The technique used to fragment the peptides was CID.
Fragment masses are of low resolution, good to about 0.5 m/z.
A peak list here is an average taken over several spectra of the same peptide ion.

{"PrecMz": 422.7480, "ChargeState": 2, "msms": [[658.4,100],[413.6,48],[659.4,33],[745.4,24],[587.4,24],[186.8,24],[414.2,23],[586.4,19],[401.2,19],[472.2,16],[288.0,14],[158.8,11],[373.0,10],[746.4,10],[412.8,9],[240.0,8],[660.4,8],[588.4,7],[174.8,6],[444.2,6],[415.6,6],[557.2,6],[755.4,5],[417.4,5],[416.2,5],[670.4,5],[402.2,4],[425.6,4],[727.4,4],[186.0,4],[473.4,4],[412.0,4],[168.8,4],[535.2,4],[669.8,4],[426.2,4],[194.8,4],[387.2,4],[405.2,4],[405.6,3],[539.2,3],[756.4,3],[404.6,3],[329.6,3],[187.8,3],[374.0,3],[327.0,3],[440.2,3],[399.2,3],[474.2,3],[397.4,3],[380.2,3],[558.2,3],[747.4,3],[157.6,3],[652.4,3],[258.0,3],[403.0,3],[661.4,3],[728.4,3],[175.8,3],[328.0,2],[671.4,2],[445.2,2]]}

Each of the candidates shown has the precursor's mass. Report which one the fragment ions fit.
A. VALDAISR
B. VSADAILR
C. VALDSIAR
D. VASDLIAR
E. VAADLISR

Option B. Series b and y, matched ions: 5 for A, 14 for B, 5 for C, 7 for D and 4 for E.

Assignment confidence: high, 99%
Annotation:
- 158.8: a2
- 186.8: b2
- 240.0: b3-H2O
- 258.0: b3
- 288.0: y2
- 373.0: b4
- 374.0: b4 13C
- 401.2: y3
- 402.2: y3 13C
- 413.6: precursor-H2O²⁺
- 426.2: b5-H2O
- 444.2: b5
- 472.2: y4
- 473.4: y4 13C
- 539.2: b6-H2O
- 557.2: b6
- 558.2: b6 13C
- 587.4: y5
- 588.4: y5 13C
- 658.4: y6
- 659.4: y6 13C
- 670.4: b7
- 671.4: b7 13C
- 727.4: y7-H2O
- 745.4: y7
- 746.4: y7 13C